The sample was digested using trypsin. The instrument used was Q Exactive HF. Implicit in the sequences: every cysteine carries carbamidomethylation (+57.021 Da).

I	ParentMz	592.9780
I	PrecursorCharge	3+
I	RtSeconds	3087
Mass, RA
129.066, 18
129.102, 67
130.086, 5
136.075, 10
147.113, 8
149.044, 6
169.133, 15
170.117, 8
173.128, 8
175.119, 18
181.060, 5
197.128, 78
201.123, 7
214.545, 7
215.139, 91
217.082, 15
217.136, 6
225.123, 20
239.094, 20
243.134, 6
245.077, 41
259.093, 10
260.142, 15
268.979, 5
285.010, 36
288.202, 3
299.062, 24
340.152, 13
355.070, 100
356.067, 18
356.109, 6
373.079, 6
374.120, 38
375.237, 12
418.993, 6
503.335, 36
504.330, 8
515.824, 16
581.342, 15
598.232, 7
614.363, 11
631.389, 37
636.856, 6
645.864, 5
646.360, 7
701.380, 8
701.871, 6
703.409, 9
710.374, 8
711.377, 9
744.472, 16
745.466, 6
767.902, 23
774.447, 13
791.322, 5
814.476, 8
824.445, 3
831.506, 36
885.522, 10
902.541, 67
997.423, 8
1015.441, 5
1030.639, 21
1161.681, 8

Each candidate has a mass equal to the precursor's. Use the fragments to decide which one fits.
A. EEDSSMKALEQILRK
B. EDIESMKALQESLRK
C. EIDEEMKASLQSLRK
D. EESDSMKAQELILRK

C, i.e. EIDEEMKASLQSLRK. b and y ions matched in the spectrum: 4 for A, 6 for B, 14 for C and 3 for D.

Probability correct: 0.99
Peak identities: 129.102 -> y1-H2O, 130.086 -> y1-NH3, 147.113 -> y1, 173.128 -> internal SL-CO, 201.123 -> internal SL, 215.139 -> a2, 217.082 -> internal DE-CO, 225.123 -> b2-H2O, 243.134 -> b2, 245.077 -> internal DE, 259.093 -> internal EE, 260.142 -> internal MK, 340.152 -> b3-H2O, 356.109 -> internal DEE-H2O, 374.120 -> internal DEE, 503.335 -> y4, 515.824 -> y9^2, 581.342 -> y10^2, 598.232 -> b5-H2O, 614.363 -> y5-NH3, 631.389 -> y5, 636.856 -> y11-H2O^2, 645.864 -> y11^2, 646.360 -> y11^2 iso1, 701.380 -> y12-H2O^2, 701.871 -> y12-NH3^2, 744.472 -> y6, 767.902 -> y13^2, 814.476 -> y7-NH3, 824.445 -> y14^2, 831.506 -> y7, 885.522 -> y8-NH3, 902.541 -> y8, 1015.441 -> b9-H2O, 1030.639 -> y9, 1161.681 -> y10